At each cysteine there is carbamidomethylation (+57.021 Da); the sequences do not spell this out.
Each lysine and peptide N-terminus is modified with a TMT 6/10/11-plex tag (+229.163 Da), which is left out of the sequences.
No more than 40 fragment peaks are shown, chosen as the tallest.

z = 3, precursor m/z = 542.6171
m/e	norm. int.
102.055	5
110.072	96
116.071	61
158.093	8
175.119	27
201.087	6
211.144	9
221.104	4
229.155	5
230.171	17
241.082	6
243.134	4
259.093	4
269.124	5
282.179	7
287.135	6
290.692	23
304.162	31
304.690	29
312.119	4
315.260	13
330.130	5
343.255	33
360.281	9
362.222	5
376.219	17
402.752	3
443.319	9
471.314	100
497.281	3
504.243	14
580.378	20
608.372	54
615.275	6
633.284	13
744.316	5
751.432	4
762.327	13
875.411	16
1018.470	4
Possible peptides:
1. IQHE[Methyl]LEEAEER: possible, 45%
2. LQHE[Methyl]LEEAEER: possible, 45%
The I/L forms fit the peaks equally well.
Precursor neutral mass: 1624.829 Da
Matched peaks (top candidate): Imm-E (102.06); Imm-H (110.07); y1-NH3 (158.09); y1 (175.12); internal EA (201.09); whole tag (230.17); internal EE-H2O (241.08); internal LE (243.13); internal EE (259.09); y2-NH3 (287.14); y2 (304.16); b3++ (304.69); internal EEA-H2O (312.12); a1 (315.26); internal EEA (330.13); b1 (343.26); b4++ (376.22); a2 (443.32); b2 (471.31); b6++ (497.28); y4 (504.24); a3 (580.38); b3 (608.37); y5-H2O (615.28); y5 (633.28); y6-H2O (744.32); b4 (751.43); y6 (762.33); y7 (875.41); y8 (1018.47)

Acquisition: Taxon: Mus musculus. Experimental condition: strain: C57BL/6 background; material: tibialis anterior muscle; health: mixed: healthy and Duchenne muscular dystrophy models; time: 16 weeks of age; multiplexed genotypes: wild type, mdx, mdx52 (3 mice each); fraction: IEF fraction 55. enzyme=trypsin. The instrument was Q Exactive, and the fragmentation method was HCD.